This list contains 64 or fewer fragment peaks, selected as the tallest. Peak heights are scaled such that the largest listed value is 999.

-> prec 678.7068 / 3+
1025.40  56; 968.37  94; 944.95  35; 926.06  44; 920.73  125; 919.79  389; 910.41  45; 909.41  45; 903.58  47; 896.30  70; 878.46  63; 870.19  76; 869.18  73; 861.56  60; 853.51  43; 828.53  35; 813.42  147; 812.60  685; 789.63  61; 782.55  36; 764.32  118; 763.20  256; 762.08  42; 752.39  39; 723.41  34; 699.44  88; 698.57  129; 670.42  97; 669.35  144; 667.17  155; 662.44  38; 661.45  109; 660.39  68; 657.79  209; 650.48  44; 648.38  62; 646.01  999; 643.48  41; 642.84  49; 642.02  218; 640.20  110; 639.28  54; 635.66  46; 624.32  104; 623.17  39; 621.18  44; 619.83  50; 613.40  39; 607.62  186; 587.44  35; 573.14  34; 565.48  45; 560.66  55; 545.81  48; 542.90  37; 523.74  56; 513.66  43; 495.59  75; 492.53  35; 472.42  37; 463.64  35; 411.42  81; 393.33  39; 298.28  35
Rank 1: VPTIVELGSIVHQGM(ox)VNPK
Posterior probability: 99%
Formula: C90H152N24O27S | Mass error: +0.3 ppm | Intensity explained: 49% | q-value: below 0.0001 | Precursor neutral mass: 2033.099 Da | Stretches of unproven order: G8-Q13, G14-K19
Identified fragments: 298.28 [b(3)] | 393.33 [b(4)-H2O] | 411.42 [b(4)] | 642.02 [y(12)++] | 646.01 [y(18)+++] | 661.45 [y(6)] | 662.44 [y(6) isotope] | 698.57 [y(13)++] | 752.39 [b(7)] | 763.20 [y(14)++] | 812.60 [y(15)++] | 869.18 [y(16)++] | 919.79 [y(17)++] | 968.37 [y(18)++]

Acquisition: Species listed for the study: Bathymodiolus thermophilus and Bathymodiolus azoricus. Recorded for this sample: material: gill tissue. The proteins had been digested by trypsin. Low-resolution MS/MS; allow 0.5 m/z on fragment masses.